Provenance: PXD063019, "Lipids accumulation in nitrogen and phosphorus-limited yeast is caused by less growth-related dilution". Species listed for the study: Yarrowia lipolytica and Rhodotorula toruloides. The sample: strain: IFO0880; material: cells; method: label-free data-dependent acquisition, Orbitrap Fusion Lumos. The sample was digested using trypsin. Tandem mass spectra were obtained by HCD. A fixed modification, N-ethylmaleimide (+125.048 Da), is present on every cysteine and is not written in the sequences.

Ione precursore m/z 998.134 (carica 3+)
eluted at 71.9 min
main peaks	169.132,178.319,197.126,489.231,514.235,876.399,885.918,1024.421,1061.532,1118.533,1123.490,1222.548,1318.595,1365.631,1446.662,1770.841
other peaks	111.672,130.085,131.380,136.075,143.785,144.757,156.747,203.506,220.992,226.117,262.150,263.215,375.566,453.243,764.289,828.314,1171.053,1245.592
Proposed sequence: PVYEYNEEVVPQVQAEYEQAIHDSR (90%)
Modifications: none
Chemical formula: C132H194N34O46
Calculated monoisotopic mass: 2991.3886 Da
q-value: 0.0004
Observed mass: 2991.380 Da
Stretches of unproven order: P1-V2, Y3-E4, N6-E8, P11-V13, A15-E16, Y17-I21, H22-D23, S24-R25
Peak assignments:
| m/z | ion |
|---|---|
| 885.918 | y(15)^2 |
| 1024.421 | b(8) |
| 1770.841 | y(15) |
| 1123.490 | b(9) |
| 1222.548 | b(10) |
| 197.126 | b(2) |
| 1446.662 | y(12) |
| 1318.595 | y(11) |
| 514.235 | y(4) |
| 489.231 | b(4) |
| 169.132 | a(2) |
| 1118.533 | y(9) |
| 453.243 | int PQVQ |
| 1171.053 | y(20)^2 |
| 262.150 | y(2) |
| 226.117 | int PQ |
| 136.075 | immonium Y |